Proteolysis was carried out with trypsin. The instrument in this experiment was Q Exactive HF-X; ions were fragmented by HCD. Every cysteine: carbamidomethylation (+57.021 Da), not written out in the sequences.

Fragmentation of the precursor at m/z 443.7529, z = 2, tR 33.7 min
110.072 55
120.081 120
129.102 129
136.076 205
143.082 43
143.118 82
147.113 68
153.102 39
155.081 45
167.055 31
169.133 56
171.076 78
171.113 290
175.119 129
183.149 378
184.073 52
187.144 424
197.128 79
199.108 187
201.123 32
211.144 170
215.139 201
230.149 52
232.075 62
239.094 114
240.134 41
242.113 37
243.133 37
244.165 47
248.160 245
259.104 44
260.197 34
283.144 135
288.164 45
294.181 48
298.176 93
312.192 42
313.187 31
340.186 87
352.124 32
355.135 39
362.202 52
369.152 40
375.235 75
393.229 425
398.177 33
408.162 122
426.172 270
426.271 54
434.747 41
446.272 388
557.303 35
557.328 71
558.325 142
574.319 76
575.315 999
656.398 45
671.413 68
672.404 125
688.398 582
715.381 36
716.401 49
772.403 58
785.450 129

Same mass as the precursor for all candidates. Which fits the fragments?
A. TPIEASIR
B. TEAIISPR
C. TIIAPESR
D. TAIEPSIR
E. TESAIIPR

TPIEASIR, listed as A. The counts of b and y ions that match are 10 for A, 4 for B, 4 for C, 4 for D and 4 for E.

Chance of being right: 0.99
Labelled peaks: 171.113 a2, 175.119 y1, 183.149 internal PI-CO, 199.108 b2, 201.123 internal SI, 211.144 internal PI, 215.139 internal IE-CO, 243.133 internal IE, 288.164 y5²⁺, 294.181 b3-H2O, 312.192 b3, 340.186 internal PIE, 375.235 y3, 393.229 y7²⁺, 434.747 p-H2O²⁺, 446.272 y4, 557.303 y5-H2O, 575.315 y5, 688.398 y6, 785.450 y7